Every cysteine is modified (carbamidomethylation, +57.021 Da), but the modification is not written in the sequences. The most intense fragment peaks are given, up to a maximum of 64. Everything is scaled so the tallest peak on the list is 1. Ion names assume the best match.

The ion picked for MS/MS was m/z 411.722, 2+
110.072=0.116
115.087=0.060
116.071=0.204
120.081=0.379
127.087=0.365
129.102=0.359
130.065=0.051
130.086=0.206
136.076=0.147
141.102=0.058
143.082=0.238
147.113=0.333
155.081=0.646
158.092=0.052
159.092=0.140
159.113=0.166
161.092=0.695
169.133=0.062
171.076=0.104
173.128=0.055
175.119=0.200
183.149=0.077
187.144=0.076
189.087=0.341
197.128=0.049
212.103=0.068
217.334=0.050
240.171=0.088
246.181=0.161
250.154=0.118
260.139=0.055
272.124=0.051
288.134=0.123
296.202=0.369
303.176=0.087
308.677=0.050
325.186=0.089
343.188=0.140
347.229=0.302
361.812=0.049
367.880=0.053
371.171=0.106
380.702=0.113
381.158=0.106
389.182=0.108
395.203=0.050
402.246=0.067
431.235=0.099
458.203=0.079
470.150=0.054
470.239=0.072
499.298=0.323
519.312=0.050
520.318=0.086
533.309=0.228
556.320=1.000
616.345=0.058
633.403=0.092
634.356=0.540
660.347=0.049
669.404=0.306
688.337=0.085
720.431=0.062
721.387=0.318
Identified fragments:
  147.113 y1 +K
  246.181 y2 +V
  347.229 y3 +T
  533.309 y4 +W
  634.356 y5 +T
  721.387 y6 +S
  189.087 b2 +TS
  129.102 y1-H2O
  130.086 y1-NH3
  616.345 y5-H2O
  308.677 y5-H2O^2
  171.076 b2-H2O
  272.124 b3-H2O
  458.203 b4-H2O
  161.092 a2
  371.171 int. TWT-H2O
  389.182 int. TWT
  159.092 immonium W
Rank 1: TSTWTVK
Match confidence: secure
Monoisotopic mass: 821.4283 Da | Share of listed intensity explained: 38% | Bond coverage: 6 of 6 | Source protein: Glucose-6-phosphate 1-epimerase (A0A0F7SFM6) | Protein positions: 90-96 | Taxon: Phaffia rhodozyma | Stretches of unproven order: none

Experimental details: Taxonomy: Phaffia rhodozyma. The study asks how the E3 ubiquitin ligase PTR1 regulates carotenoid, sterol and lipid metabolism in the astaxanthin-producing yeast Xanthophyllomyces dendrorhous. Ubiquitinated peptides from wild-type strain CBS 6938 cells were compared with those from a PTR1-disrupted mutant. Sample conditions: strain: CBS 6938; genotype: wild type; material: cells; time: 12 h culture; extract: K-ε-GG ubiquitin remnant peptide enrichment. The protease here was trypsin. Instrument: Q Exactive HF-X, HCD.